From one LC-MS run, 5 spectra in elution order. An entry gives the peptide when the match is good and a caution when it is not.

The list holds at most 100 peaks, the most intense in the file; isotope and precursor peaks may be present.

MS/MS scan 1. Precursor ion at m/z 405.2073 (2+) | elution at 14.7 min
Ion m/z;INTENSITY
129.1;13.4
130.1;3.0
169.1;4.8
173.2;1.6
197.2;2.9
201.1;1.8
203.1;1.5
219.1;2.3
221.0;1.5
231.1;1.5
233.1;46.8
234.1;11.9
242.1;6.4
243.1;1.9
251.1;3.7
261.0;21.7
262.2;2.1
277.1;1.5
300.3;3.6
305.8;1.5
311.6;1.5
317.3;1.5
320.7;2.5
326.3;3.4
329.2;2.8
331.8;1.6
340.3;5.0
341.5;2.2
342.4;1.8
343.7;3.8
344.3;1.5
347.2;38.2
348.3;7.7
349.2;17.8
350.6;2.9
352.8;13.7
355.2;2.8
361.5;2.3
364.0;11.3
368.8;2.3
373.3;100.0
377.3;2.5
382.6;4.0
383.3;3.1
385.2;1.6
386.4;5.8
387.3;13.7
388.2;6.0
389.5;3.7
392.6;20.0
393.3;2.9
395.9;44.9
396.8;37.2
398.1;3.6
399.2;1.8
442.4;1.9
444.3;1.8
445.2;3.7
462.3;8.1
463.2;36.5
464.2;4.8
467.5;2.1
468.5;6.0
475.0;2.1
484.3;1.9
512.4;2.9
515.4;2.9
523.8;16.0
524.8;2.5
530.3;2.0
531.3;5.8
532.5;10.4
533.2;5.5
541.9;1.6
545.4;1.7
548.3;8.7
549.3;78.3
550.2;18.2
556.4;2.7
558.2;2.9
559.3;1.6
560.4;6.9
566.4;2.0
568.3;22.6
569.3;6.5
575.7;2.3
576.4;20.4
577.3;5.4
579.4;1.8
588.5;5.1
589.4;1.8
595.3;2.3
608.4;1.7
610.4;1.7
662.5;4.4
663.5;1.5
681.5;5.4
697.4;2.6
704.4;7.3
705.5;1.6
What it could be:
1) M[Oxidation]ISDLKS, probability 99%
Modified residues: oxidation on M1
Precursor error: -0.0 ppm
Protein's organism: Bacillus subtilis
Neutral mass: 808.400 Da
Order taken from the database: M1-I2
Peak labels:
ion	m/z
a2+	233.1
b2+	261.0
y3-H2O+	329.2
y3+	347.2
b6++	352.8
precursor-H2O++	395.9
y4+	462.3
b4+	463.2
b4+ iso1	464.2
y5-H2O+	531.3
a5+	548.3
y5+	549.3
y5+ iso1	550.2
b5-H2O+	558.2
b5+	576.4
b5+ iso1	577.3
b6+	704.4
b6+ iso1	705.5

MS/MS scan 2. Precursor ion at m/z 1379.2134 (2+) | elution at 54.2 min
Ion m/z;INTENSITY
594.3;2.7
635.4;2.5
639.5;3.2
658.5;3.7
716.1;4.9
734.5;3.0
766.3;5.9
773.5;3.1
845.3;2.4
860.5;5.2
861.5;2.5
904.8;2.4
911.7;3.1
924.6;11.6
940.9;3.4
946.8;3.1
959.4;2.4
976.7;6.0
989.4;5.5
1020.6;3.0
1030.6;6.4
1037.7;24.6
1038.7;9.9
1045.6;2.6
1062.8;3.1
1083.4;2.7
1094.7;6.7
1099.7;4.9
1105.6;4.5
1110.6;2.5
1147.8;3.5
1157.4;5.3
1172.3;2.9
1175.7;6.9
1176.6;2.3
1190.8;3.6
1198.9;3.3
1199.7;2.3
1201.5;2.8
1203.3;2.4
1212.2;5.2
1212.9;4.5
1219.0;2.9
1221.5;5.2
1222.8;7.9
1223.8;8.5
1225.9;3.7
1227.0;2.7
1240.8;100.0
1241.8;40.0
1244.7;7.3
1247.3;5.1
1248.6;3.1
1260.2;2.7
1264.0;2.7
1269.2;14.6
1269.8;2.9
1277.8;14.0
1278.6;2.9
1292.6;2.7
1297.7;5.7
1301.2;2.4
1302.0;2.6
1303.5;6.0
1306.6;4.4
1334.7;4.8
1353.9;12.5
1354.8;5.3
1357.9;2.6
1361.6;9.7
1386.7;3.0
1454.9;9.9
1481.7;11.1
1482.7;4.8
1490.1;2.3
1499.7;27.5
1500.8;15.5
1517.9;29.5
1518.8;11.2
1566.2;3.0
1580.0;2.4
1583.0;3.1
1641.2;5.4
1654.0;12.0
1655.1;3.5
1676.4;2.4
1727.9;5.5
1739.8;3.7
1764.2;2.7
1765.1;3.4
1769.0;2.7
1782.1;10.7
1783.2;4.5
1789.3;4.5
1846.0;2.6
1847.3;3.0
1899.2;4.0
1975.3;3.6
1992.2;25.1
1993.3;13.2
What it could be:
1) MGFEEATPIQAQTIPLGLSNKDVIGQ, probability 99%
Modified residues: none
Precursor error: +2.5 ppm
Protein's organism: Bacillus subtilis
Neutral mass: 2756.412 Da
Order taken from the database: M1-E5, A6-T7, P8-I9, P15-L16, G17-L18, N20-I24, G25-Q26
Peak labels:
ion	m/z
b5+	594.3
y7+	773.5
y8+	860.5
y8+ iso1	861.5
b9+	976.7
y10+	1030.6
b11+	1175.7
b11+ iso1	1176.6
y12-H2O+	1222.8
y12-NH3+	1223.8
y12+	1240.8
y12+ iso1	1241.8
b24++	1277.8
y13+	1353.9
y13+ iso1	1354.8
b13-H2O+	1386.7
y14+	1454.9
b14-H2O+	1499.7
b14+	1517.9
b14+ iso1	1518.8
y15+	1583.0
y16+	1654.0
y16+ iso1	1655.1
b16+	1727.9
y17-NH3+	1765.1
y17+	1782.1
y17+ iso1	1783.2
y19-NH3+	1975.3
y19+	1992.2
y19+ iso1	1993.3

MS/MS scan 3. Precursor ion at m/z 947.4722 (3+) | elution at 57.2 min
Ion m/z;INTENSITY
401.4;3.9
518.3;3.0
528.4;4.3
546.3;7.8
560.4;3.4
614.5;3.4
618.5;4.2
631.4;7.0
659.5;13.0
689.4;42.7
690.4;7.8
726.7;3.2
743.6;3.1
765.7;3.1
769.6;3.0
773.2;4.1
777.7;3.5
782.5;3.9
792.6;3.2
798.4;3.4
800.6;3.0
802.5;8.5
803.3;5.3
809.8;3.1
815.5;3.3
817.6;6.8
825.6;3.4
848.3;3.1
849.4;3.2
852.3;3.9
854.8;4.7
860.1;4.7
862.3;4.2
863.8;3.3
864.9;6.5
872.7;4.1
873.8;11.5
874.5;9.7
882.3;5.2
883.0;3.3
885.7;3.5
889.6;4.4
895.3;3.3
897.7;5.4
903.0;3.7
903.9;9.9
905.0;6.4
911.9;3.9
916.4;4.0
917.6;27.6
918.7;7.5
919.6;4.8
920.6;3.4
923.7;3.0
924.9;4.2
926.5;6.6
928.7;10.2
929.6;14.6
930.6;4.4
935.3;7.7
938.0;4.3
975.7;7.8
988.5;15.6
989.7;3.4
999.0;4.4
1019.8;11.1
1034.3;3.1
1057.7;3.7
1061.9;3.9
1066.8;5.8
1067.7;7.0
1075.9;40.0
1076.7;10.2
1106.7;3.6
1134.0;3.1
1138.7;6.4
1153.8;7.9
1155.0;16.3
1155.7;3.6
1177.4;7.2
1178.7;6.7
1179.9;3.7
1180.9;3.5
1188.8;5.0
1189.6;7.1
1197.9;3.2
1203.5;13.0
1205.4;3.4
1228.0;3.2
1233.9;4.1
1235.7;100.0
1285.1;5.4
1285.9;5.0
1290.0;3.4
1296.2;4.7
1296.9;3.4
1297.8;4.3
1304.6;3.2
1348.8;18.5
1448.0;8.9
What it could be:
1) FNEEAAKLGDVN[Deamidated]VYTISADLPFAQAR, probability 35%
2) FN[Deamidated]EEAAKLGDVNVYTISADLPFAQAR, probability 30%
3) FNEEAAKLGDVNVYTISADLPFAQAR with an M+1 precursor, probability 20%
Neutral mass: 2839.395 Da
Peak labels, taking the likeliest candidate:
ion	m/z
y6+	689.4
y6+ iso1	690.4
y7+	802.5
y7+ iso1	803.3
y8+	917.6
y8+ iso1	918.7
y9+	988.5
y9+ iso1	989.7
b19++	1019.8
y10+	1075.9
y11+	1188.8

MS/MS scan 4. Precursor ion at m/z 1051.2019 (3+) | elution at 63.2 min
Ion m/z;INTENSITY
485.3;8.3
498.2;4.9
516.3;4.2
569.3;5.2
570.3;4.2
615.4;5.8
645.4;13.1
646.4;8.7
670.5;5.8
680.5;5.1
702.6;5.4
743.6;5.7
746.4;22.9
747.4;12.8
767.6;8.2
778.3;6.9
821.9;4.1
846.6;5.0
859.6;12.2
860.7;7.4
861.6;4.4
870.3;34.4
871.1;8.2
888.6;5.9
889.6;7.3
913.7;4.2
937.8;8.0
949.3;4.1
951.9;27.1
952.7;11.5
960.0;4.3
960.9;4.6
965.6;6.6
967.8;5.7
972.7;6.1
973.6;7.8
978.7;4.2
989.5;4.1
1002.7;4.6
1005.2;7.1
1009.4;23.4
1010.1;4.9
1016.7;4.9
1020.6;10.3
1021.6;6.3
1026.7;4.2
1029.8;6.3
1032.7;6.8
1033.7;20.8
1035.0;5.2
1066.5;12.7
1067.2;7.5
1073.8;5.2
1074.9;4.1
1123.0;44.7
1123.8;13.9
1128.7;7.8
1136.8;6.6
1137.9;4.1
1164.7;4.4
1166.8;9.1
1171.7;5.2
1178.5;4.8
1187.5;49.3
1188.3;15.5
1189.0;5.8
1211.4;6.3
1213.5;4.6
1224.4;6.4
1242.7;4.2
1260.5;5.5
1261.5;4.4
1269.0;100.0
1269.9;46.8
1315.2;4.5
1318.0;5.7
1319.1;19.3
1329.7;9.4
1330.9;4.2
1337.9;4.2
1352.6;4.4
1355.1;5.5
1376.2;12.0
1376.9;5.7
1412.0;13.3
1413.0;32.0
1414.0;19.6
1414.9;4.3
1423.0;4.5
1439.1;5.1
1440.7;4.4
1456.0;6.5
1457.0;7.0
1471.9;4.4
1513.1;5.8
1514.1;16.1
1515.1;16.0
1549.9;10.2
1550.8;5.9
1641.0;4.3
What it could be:
1) AEAEDVYELN[Deamidated]DYPGVSLGLVKWPMSVLR, probability 45%
Neutral mass: 3150.584 Da
Peak labels:
ion	m/z
b5-H2O+	498.2
b5+	516.3
b7+	778.3
y16++	870.3
y17++	951.9
y18++	1009.4
y8+	1016.7
b9+	1020.6
b9+ iso1	1021.6
y19++	1066.5
y20++	1123.0
y21++	1187.5
y22++	1269.0
y23++	1319.1
y24++	1376.2
y25++	1440.7

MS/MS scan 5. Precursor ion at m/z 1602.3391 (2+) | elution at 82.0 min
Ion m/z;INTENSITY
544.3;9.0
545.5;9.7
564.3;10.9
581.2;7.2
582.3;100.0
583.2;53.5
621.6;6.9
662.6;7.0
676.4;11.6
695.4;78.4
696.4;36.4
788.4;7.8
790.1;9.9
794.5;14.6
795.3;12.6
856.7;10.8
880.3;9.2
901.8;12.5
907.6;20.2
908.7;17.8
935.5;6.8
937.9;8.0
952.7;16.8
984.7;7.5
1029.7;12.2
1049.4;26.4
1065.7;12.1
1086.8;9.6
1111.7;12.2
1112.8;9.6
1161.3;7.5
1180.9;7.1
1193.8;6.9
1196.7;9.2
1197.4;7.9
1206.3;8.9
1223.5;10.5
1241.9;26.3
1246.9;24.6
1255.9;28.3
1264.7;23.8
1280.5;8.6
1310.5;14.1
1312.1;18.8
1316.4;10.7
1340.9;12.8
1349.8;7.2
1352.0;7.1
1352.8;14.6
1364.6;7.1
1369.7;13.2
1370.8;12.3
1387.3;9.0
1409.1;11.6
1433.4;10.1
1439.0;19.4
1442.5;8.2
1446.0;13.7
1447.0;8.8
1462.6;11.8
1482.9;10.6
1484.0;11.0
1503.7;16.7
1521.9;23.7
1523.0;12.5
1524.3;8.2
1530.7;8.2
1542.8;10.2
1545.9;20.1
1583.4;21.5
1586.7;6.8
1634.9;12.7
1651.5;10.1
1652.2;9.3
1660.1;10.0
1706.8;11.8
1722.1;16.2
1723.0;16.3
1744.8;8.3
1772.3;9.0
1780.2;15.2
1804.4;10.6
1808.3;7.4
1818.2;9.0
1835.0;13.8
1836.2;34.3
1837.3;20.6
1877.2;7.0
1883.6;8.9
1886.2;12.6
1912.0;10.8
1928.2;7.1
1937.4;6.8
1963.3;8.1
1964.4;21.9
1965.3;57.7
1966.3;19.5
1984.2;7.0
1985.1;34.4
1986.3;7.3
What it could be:
1) SLLPDPVETLKASEQLLEEGFIVLPYTSD, probability 99%
Modified residues: none
Precursor error: +3.1 ppm
Protein's organism: Bacillus subtilis
Neutral mass: 3202.664 Da
Order taken from the database: S1-L3, P4-V7, E8-T9, S13-L16, G20-F21, P25-D29
Peak labels:
ion	m/z
y5-H2O+	564.3
y5+	582.3
y6+	695.4
y6+ iso1	696.4
y7+	794.5
y8+	907.6
b9-NH3+	935.5
b9+	952.7
b10+	1065.7
y10+	1111.7
y10+ iso1	1112.8
b11+	1193.8
y22++	1241.9
b12+	1264.7
y12+	1369.7
y12+ iso1	1370.8
y26++	1446.0
y13+	1482.9
b16+	1722.1
b16+ iso1	1723.0
b17+	1835.0

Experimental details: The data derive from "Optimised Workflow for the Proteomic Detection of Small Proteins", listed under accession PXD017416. Biological source: Bacillus subtilis subsp. subtilis str. 168. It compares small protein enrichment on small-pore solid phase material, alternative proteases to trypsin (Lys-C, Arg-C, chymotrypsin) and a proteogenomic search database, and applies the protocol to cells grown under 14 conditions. The sample: strain: 168 trp+; material: cells (intracellular proteins); extract: Arg-C digest; method: LTQ Orbitrap Elite, CID. The proteins had been digested by trypsin. Acquired with CID fragmentation. Expect fragment mass errors of up to 0.5 m/z.